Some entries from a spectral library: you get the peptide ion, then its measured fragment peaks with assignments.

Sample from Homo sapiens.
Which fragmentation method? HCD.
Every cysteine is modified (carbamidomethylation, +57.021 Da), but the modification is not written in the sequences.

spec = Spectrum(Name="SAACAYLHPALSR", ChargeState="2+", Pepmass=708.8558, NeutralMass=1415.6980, peakList=[(101.071, 62), (110.072, 165, "imm(H)"), (120.081, 79), (129.102, 97), (131.081, 131, "a2"), (133.043, 189, "imm(C(cam))"), (147.113, 86), (155.082, 176), (159.076, 316, "b2"), (169.134, 645), (175.119, 124, "y1"), (181.097, 174), (187.144, 165), (197.129, 248), (212.102, 71, "b3-H2O"), (215.139, 161), (226.155, 156), (230.114, 174, "b3"), (232.075, 110), (247.140, 97), (254.150, 320), (262.151, 71, "y2"), (268.165, 142), (299.135, 124), (303.112, 96, "internal AAC"), (325.186, 182), (325.224, 256), (353.219, 95), (370.171, 64), (390.142, 70, "b4"), (395.138, 82, "internal CAY"), (396.215, 75), (396.269, 92), (424.256, 121), (440.252, 96), (443.170, 81, "b5-H2O"), (461.181, 120, "b5"), (543.325, 999, "y5"), (554.330, 528), (578.822, 407), (594.303, 157, "y10²⁺"), (606.230, 74, "b6-H2O"), (607.332, 256), (624.246, 83, "b6"), (629.822, 158, "y11²⁺"), (656.866, 127), (680.383, 712, "y6"), (717.394, 181), (743.371, 76), (793.468, 424, "y7"), (814.408, 71), (818.440, 271), (848.465, 72), (874.385, 119, "b8"), (889.477, 536), (942.510, 79), (943.502, 61), (956.532, 447, "y8"), (960.514, 740), (1027.568, 330, "y9"), (1059.585, 171), (1102.599, 72), (1187.598, 153, "y10"), (1258.634, 64, "y11")])
Assignment confidence: 0.99

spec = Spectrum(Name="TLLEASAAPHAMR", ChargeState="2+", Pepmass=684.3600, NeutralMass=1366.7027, peakList=[(101.071, 37), (110.071, 50, "imm(H)"), (112.087, 22, "imm(R-NH3)"), (120.081, 50), (129.102, 64), (136.076, 42), (141.102, 23), (143.118, 29), (147.113, 51), (158.092, 44, "y1-NH3"), (159.077, 22, "internal AS"), (175.119, 238, "y1"), (187.144, 999, "a2"), (199.181, 46, "internal LL-CO"), (207.124, 21, "internal PH-CO"), (209.104, 27, "internal HA"), (212.103, 25, "internal ASA-H2O"), (215.139, 843, "b2"), (226.155, 31), (227.175, 37, "internal LL"), (230.114, 21, "internal ASA"), (234.124, 63), (235.119, 96, "internal PH"), (243.134, 197, "internal LE"), (244.166, 162), (255.145, 102), (259.140, 26), (262.119, 61), (268.166, 23), (272.172, 61), (283.202, 24), (300.119, 73), (303.214, 22), (306.158, 76, "y2"), (310.213, 26, "b3-H2O"), (314.171, 60, "internal LEA"), (328.187, 61), (328.223, 124, "b3"), (341.146, 27), (377.196, 77, "y3"), (385.256, 146), (397.208, 24), (406.209, 56), (409.187, 50), (415.268, 21), (444.245, 47), (454.225, 25), (457.265, 42, "b4"), (497.229, 32, "y4-NH3"), (514.256, 30, "y4"), (535.263, 34), (551.276, 26), (594.282, 97, "y5-NH3"), (611.309, 458, "y5"), (667.320, 97), (682.346, 213, "y6"), (753.383, 208, "y7"), (823.389, 33, "y8-NH3"), (840.416, 447, "y8"), (894.428, 35, "y9-NH3"), (911.453, 541, "y9"), (1022.484, 59, "y10-H2O"), (1040.495, 392, "y10"), (1153.578, 225, "y11")])
Assignment confidence: 0.99

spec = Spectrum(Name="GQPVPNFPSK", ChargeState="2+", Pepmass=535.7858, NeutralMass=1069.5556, peakList=[(75.056, 331), (84.045, 65, "imm(Q-NH3)"), (84.081, 54, "imm(K-NH3)"), (86.097, 219), (91.058, 40), (101.071, 60, "imm(Q)"), (105.066, 47), (110.072, 93), (115.087, 30), (120.081, 96, "imm(F)"), (129.066, 155), (129.103, 98, "y1-H2O"), (130.086, 44, "y1-NH3"), (136.076, 125), (141.066, 60), (143.118, 77), (147.113, 125, "y1"), (149.045, 39), (152.034, 89), (158.092, 38, "a2"), (167.055, 272), (169.061, 315, "b2-NH3"), (169.134, 443), (171.113, 37), (171.149, 68), (173.128, 64), (175.120, 54), (186.087, 473, "b2"), (197.128, 285), (212.103, 69), (215.139, 30), (223.064, 59), (226.119, 72), (239.095, 90), (260.197, 32), (281.050, 64), (299.062, 999), (331.199, 159, "y3"), (344.976, 99), (345.184, 62, "y6²⁺"), (359.028, 123), (359.171, 104, "internal PNF"), (415.036, 337), (421.256, 33), (434.749, 42), (436.218, 66), (442.746, 72), (443.245, 73, "y8²⁺"), (478.265, 78, "y4"), (503.108, 63), (518.280, 47), (519.267, 75), (527.290, 33), (555.294, 68, "internal PVPNF"), (643.376, 72), (653.335, 31), (689.361, 922, "y6"), (703.859, 42), (774.446, 37), (788.424, 38, "y7"), (832.431, 48), (871.433, 35), (885.482, 340, "y8"), (902.492, 31)])
Assignment confidence: 0.99